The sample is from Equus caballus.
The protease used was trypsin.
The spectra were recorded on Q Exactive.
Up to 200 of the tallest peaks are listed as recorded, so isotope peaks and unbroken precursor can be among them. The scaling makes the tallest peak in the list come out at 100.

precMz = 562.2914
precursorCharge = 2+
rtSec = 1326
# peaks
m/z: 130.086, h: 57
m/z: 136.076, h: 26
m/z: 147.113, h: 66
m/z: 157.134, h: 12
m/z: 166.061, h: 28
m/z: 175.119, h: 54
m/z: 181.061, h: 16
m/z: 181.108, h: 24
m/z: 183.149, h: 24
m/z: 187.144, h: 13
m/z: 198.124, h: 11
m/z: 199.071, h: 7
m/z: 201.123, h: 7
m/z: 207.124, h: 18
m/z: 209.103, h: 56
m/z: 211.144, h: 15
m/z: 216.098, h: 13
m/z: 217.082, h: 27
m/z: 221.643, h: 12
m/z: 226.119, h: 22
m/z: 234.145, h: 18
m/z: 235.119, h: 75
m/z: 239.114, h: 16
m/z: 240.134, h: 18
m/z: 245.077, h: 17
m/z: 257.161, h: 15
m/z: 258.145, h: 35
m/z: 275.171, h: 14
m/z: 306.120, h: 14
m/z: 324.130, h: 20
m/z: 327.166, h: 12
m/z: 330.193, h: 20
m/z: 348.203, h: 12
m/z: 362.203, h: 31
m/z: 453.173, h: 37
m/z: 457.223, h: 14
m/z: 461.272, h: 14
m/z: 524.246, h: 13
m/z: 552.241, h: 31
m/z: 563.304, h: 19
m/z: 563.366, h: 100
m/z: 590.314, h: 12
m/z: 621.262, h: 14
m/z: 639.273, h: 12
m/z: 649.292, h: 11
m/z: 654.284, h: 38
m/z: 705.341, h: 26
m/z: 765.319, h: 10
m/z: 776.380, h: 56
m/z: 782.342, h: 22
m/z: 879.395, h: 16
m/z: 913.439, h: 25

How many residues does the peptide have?
Residues: 10.

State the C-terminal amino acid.
Residue: lysine (K).

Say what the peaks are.
mz,ion
130.086,y1-NH3
147.113,y1
183.149,a2
211.144,b2
257.161,y2-H2O
258.145,y2-NH3
275.171,y2
324.130,internal HAD
330.193,b3-H2O
348.203,b3
362.203,y3
453.173,internal HADE
457.223,y8(2+)
461.272,y4
590.314,y5
649.292,internal PHADEV
705.341,y6
776.380,y7
913.439,y8

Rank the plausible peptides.
LPHADEVSQK - 99%